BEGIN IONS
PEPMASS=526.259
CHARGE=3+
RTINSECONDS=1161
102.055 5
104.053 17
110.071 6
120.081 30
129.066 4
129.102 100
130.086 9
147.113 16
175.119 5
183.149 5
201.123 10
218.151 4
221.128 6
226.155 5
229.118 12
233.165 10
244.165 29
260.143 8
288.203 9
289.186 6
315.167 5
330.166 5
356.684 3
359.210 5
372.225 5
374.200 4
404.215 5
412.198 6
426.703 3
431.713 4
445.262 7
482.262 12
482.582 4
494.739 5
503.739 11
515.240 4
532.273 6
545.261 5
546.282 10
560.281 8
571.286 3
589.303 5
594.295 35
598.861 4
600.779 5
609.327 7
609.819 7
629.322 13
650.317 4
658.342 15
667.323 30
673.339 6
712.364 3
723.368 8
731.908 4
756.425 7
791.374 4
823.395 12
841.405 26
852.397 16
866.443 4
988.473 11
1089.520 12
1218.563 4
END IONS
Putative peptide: MKVETFET[Dehydrated]PQDAAK - 85%
Modified residues: dehydration on T8
Formula: C69H109N17O23S
Calculated mass: 1575.7603 Da
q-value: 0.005
Protein match: Glucosamine-6-phosphate deaminase (nagB, B2UN29)
Observed mass: 1575.755 Da
Order taken from the database: none
Fragment assignments: 102.055 -> E immonium, 104.053 -> M immonium, 120.081 -> F immonium, 129.102 -> y1-18, 130.086 -> y1-17, 147.113 -> y1, 201.123 -> y2-17, 218.151 -> y2, 260.143 -> b2, 289.186 -> y3, 315.167 -> y6^2+, 330.166 -> int. VET, 356.684 -> y7^2+, 359.210 -> b3, 404.215 -> y4, 412.198 -> y8-18^2+, 482.582 -> y13^3+, 494.739 -> y9^2+, 515.240 -> y5-17, 532.273 -> y5, 545.261 -> y10^2+, 571.286 -> b5-18, 589.303 -> b5, 600.779 -> y11-18^2+, 629.322 -> y6, 650.317 -> y12-18^2+, 712.364 -> y7, 723.368 -> y13^2+, 823.395 -> y8-18, 841.405 -> y8, 988.473 -> y9, 1089.520 -> y10, 1218.563 -> y11

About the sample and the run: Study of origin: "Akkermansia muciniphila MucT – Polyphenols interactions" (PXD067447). Sample origin: Akkermansia muciniphila ATCC BAA-835. Experimental condition: strain: MucT (ATCC BAA-835); material: cells; medium: basal medium; treatment: vehicle control; time: 21 h. Proteolytic enzyme: trypsin. Acquired on Orbitrap Exploris 480 with HCD.